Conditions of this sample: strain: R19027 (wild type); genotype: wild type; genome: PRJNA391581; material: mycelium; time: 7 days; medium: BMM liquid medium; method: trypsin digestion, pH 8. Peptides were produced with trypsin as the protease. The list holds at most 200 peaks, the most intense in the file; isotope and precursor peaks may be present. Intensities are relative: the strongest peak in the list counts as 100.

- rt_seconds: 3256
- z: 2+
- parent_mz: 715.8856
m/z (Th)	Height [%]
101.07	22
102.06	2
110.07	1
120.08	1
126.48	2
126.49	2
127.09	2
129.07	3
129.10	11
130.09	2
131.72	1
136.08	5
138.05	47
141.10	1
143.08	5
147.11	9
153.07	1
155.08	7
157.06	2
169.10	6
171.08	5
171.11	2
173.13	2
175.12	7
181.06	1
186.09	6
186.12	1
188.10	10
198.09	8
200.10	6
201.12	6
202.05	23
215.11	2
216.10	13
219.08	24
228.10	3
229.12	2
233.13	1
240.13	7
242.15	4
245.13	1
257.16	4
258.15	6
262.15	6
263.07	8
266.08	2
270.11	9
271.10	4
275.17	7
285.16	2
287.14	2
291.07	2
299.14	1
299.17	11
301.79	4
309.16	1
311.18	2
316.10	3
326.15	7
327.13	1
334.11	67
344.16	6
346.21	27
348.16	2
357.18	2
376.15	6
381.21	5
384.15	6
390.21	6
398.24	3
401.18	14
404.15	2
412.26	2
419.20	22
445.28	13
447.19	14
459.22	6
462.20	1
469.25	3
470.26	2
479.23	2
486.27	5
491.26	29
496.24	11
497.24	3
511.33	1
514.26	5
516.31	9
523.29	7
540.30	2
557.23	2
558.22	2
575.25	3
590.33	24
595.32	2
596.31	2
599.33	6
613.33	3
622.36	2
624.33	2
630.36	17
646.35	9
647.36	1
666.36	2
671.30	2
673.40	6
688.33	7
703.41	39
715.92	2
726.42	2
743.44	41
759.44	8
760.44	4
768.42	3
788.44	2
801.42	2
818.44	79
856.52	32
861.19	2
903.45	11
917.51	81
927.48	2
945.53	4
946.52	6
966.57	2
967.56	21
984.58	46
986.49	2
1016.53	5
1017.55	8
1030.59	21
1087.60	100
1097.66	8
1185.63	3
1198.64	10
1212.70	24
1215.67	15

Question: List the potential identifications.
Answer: AM[+15.9949]DIQILNAVAQK (99%)

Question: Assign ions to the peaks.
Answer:
mz,ion
101.07,imm(Q)
129.10,y1-H2O
130.09,y1-NH3
147.11,y1
155.08,b2-CH4SO
219.08,b2
242.15,int AVA
257.16,y2-H2O
258.15,y2-NH3
270.11,b3-CH4SO
275.17,y2
285.16,int NAV
299.17,int LNA
316.10,b3-H2O
334.11,b3
346.21,y3
357.18,int DIQ
376.15,int M[+15.9949]DI
398.24,int LNAV
419.20,a4
445.28,y4
447.19,b4
470.26,int DIQI
516.31,y5
558.22,b5-NH3
575.25,b5
613.33,y6-NH3
630.36,y6
671.30,b6-NH3
688.33,b6
726.42,y7-NH3
743.44,y7
801.42,b7
856.52,y8
967.56,y9-NH3
984.58,y9
986.49,b9
1097.66,y10
1212.70,y11
Probably co-isolated: NTQGLVDLVTQSR (2+, m/z 715.88): y1 175.12, b2 216.10, y2 262.15, b3 344.16, y3 390.21, b4 401.18, y4 491.26, b5 514.26, y5 590.33, y6 703.41, y7 818.44, y8 917.51, y9 1030.59, y10 1087.60, y11 1215.67